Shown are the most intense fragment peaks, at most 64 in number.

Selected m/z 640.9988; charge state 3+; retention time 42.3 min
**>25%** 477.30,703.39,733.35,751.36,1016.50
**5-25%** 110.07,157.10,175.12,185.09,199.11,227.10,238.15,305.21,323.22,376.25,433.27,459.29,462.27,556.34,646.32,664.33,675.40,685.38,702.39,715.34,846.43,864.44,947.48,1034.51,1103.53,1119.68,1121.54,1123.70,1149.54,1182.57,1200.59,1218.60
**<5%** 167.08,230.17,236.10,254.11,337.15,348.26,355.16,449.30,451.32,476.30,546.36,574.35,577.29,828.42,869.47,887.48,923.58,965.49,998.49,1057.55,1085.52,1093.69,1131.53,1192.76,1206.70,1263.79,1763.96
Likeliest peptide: [+304.2071]-ATPEPSSTLS[-18.0106]SDTVSR, 0.40; else [+304.2071]-ATPEPSS[-18.0106]TLSSDTVSR, 0.25; else [+304.2071]-ATPEPSST[-18.0106]LSSDTVSR, 0.10; else [+304.2071]-ATPEPSSTLSS[-18.0106]DTVSR, 0.10
Organism: Rattus norvegicus
Fragment assignments for the first candidate: PS-CO internal (157.10); PS-H2O internal (167.08); y(1) (175.12); PS internal (185.09); TP internal (199.11); PE internal (227.10); intact tag (305.21); a(1) (348.26); b(1) (376.25); a(2) (449.30); b(2)-H2O (459.29); y(4) (462.27); b(2) (477.30); a(3) (546.36); b(3)-H2O (556.34); b(3) (574.35); y(5) (577.29); y(6)-H2O (646.32); y(6) (664.33); a(4) (675.40); b(4)-H2O (685.38); b(4) (703.39); y(7)-H2O (715.34); y(7) (733.35); y(8)-H2O (828.42); y(8) (846.43); b(6)-H2O (869.47); b(6) (887.48); y(9) (947.48); y(10)-H2O (1016.50); y(10) (1034.51); b(8)-H2O (1057.55); y(11)-H2O (1103.53); y(11) (1121.54); y(12)-H2O (1200.59); y(12) (1218.60)

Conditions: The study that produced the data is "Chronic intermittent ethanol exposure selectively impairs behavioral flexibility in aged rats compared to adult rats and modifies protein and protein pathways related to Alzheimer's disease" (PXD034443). Sample organism: Rattus norvegicus. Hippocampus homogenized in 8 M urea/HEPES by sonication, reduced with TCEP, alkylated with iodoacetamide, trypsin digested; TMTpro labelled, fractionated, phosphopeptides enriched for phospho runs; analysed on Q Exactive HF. Proteins were proteolysed with trypsin. MS instrument: Q Exactive HF.